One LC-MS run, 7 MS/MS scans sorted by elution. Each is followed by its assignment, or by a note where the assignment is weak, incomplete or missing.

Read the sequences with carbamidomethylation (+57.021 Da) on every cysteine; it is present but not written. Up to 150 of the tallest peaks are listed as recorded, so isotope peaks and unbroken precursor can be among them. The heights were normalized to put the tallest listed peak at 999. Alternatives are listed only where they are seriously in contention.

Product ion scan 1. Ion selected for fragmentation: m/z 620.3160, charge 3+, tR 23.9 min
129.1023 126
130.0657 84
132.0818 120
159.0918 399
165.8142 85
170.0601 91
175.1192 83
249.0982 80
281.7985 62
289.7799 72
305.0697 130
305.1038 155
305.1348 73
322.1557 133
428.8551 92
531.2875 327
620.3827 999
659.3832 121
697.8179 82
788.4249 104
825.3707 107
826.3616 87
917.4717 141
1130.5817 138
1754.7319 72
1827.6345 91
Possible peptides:
#1 WYQHLNVEEKENLR with an M+1 precursor: 0.90
Molecular formula: C83H124N24O25 | Calculated monoisotopic mass: 1856.9169 Da | Intensity explained: 38% | From protein: Importin N-terminal domain-containing protein (SMACR_04697, A0A8S8ZN91) | Neutral mass: 1857.926 Da (M+1 peak)
Explained peaks:
imm(W)	159.0918
y1	175.1192
a2	322.1557
y4	531.2875
y5	659.3832
y6	788.4249
b6-17	825.3707
y7	917.4717
y9	1130.5817

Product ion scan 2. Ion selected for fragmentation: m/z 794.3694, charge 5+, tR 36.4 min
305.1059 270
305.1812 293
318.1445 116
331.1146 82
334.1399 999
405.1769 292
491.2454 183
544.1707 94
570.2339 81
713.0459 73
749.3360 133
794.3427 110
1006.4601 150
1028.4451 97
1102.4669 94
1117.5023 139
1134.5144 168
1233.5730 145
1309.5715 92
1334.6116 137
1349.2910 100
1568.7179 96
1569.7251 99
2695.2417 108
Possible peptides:
#1 DFAAVDPTHNHASAHPEDVEGTVSFTVQEKEEGEASK with an M+2 precursor: 0.75
#2 DFAAVDPTHN[Deamidated]HASAHPEDVEGTVSFTVQEKEEGEASK with an M+1 precursor: 0.10
A deamidated peptide is hard to tell from a heavier isotope of the unmodified one.
From protein: Ribosome-associated complex subunit SSZ1 (SMACR_01370, A0A8S8ZW18) | Neutral mass: 3966.811 Da (M+2 peak)
Explained peaks (top candidate):
y3	305.1812
b3	334.1399
b4	405.1769
y5	491.2454
y7	749.3360
y9	1006.4601
y10-17	1117.5023
y10	1134.5144
y11	1233.5730
y14	1568.7179
y14 13C	1569.7251

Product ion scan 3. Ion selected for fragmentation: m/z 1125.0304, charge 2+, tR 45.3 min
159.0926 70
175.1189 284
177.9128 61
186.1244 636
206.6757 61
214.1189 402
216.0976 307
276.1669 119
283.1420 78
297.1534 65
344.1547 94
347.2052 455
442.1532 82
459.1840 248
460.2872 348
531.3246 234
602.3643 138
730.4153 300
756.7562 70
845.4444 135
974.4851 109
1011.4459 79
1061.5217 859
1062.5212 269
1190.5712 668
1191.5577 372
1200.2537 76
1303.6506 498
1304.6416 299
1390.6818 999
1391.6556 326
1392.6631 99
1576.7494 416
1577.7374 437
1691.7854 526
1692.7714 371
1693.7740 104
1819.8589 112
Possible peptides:
#1 NVSQQDWSLESEDQAALATR with an M+1 precursor: 0.98
Molecular formula: C93H146N28O37 | Calculated monoisotopic mass: 2247.0404 Da | Intensity explained: 77% | From protein: RNB domain-containing protein (SMACR_07544, A0A8S8ZWR5) | Neutral mass: 2248.046 Da (M+1 peak)
Explained peaks:
imm(W)	159.0926
y1	175.1189
a2	186.1244
b2	214.1189
internal SQ	216.0976
y2	276.1669
b3-18	283.1420
internal SQQ	344.1547
y3	347.2052
internal SQQD	459.1840
y4	460.2872
y5	531.3246
y6	602.3643
y7	730.4153
y8	845.4444
y9	974.4851
y10	1061.5217
y10 13C	1062.5212
y11	1190.5712
y12	1303.6506
y13	1390.6818
y14	1576.7494
y15	1691.7854
y16	1819.8589

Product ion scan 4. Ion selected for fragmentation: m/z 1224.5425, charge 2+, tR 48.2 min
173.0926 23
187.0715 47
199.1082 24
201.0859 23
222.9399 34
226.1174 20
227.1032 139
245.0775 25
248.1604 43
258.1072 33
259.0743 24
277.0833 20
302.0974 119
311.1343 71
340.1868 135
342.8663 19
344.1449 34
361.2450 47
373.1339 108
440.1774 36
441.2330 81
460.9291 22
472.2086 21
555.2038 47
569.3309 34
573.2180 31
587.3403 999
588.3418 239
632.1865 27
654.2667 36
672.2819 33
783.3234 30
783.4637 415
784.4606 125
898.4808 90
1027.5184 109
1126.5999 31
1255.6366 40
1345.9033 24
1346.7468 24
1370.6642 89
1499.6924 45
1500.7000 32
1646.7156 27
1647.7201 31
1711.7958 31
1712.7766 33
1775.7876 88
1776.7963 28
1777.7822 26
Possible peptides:
#1 EAAGEDVEM[Oxidation]EDEVEDPVPELTK with an M+1 precursor: 0.99
Molecular formula: C101H159N23O45S | Calculated monoisotopic mass: 2446.0581 Da | Intensity explained: 94% | From protein: CDC48 protein (SMACR_00109, A0A8S8ZNS3) | Neutral mass: 2447.070 Da (M+1 peak)
Explained peaks:
a2	173.0926
internal GE	187.0715
internal PE-28	199.1082
b2	201.0859
internal PE	227.1032
internal ED	245.0775
y2	248.1604
internal AGE	258.1072
internal EM[Oxidation]-18	259.0743
internal EM[Oxidation]	277.0833
internal GED	302.0974
b4-18	311.1343
internal PEL	340.1868
internal EDV	344.1449
y3	361.2450
internal AGED	373.1339
b5-18	440.1774
internal PELT	441.2330
b6-18	555.2038
y5-18	569.3309
b6	573.2180
y5	587.3403
y5 13C	588.3418
b7-18	654.2667
b7	672.2819
b8-18	783.3234
y7	783.4637
y7 13C	784.4606
y8	898.4808
y9	1027.5184
y10	1126.5999
y11	1255.6366
y12	1370.6642
y13	1499.6924
y13 13C	1500.7000
y14	1646.7156
y14 13C	1647.7201
y15-64	1711.7958
y15	1775.7876
y15 13C	1776.7963

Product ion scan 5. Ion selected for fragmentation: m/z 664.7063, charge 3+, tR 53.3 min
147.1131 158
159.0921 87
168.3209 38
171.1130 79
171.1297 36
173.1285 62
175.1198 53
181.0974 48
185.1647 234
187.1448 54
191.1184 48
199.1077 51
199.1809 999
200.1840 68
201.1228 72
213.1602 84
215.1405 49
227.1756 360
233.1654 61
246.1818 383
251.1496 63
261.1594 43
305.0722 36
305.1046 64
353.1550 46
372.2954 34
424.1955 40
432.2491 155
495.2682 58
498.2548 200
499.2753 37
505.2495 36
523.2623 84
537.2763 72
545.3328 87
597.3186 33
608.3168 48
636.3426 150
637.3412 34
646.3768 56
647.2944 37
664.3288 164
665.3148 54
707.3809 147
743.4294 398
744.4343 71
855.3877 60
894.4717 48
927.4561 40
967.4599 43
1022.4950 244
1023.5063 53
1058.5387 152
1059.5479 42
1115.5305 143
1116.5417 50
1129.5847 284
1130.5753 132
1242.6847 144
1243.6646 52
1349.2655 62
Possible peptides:
#1 IIVANTHLAWEPTLADVK with an M+1 precursor: 0.95
Molecular formula: C92H147N23O26 | Calculated monoisotopic mass: 1990.0888 Da | Intensity explained: 64% | From protein: CCR4-Not complex 3'-5'-exoribonuclease subunit Ccr4 (SMACR_09140, A0A8S8ZS29) | Neutral mass: 1991.097 Da (M+1 peak)
Explained peaks:
y1	147.1131
imm(W)	159.0921
internal VA	171.1130
internal PT-18	181.0974
internal IV-28	185.1647
internal TL-28	187.1448
internal PT	199.1077
a2	199.1809
a2 13C	200.1840
internal IV	213.1602
internal TL	215.1405
b2	227.1756
y2	246.1818
internal HL	251.1496
internal NTH	353.1550
internal ANTH	424.1955
y4	432.2491
internal PTLAD	498.2548
y5	545.3328
y6	646.3768
y7	743.4294
y7 13C	744.4343
y9	1058.5387
y9 13C	1059.5479
y10	1129.5847
y11	1242.6847

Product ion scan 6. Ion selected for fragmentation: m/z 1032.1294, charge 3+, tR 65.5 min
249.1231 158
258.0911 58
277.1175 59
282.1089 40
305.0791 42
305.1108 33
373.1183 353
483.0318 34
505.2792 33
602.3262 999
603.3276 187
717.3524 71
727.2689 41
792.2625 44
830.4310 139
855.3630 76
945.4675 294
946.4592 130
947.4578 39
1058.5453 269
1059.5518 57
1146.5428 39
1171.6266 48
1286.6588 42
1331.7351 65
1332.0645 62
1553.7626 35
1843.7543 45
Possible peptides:
#1 FEPCDPEQKPDSDFDDIIDLDPSVGSR with an M+1 precursor: 0.90
Molecular formula: C132H197N33O51S | Calculated monoisotopic mass: 3092.3557 Da | Intensity explained: 80% | From protein: tRNA ligase (SMACR_07337, A0A8S8ZJL0) | Neutral mass: 3093.366 Da (M+1 peak)
Explained peaks:
a2	249.1231
internal PC	258.0911
b2	277.1175
internal PCD	373.1183
y5	505.2792
y6	602.3262
y6 13C	603.3276
y7	717.3524
internal PCDPEQ	727.2689
y8	830.4310
y9	945.4675
y10	1058.5453
y10 13C	1059.5518
y11	1171.6266
y12	1286.6588

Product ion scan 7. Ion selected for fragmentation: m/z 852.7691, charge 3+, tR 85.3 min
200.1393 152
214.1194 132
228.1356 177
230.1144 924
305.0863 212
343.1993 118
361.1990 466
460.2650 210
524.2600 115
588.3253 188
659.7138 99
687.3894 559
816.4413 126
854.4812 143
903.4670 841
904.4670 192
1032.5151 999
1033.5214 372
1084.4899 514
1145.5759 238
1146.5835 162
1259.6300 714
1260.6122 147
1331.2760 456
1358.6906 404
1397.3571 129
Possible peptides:
#1 TQITSFENYIVNLESEVQVWR with an M+1 precursor: 0.99
Molecular formula: C115H175N29O37 | Calculated monoisotopic mass: 2554.2704 Da | Intensity explained: 85% | From protein: Kinesin-like protein (SMACR_04781, A0A8S9A8R2) | Neutral mass: 2555.285 Da (M+1 peak)
Explained peaks:
internal NL-28	200.1393
internal VN	214.1194
internal NL	228.1356
b2	230.1144
b3	343.1993
y2	361.1990
y3	460.2650
y4	588.3253
y5	687.3894
y6	816.4413
y7	903.4670
y7 13C	904.4670
y8	1032.5151
y8 13C	1033.5214
b9	1084.4899
y9	1145.5759
y9 13C	1146.5835
y10	1259.6300
y11	1358.6906

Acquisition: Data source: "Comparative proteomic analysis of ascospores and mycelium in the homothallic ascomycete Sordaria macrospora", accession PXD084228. This sample is of Sordaria macrospora origin. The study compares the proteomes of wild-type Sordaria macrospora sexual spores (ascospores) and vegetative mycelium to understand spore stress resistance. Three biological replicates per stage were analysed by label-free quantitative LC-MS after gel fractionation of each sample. Recorded for this sample: genotype: wild type; medium: SWG medium. The peptides result from digestion with trypsin. Spectra were acquired by HCD fragmentation; the instrument was Q Exactive HF.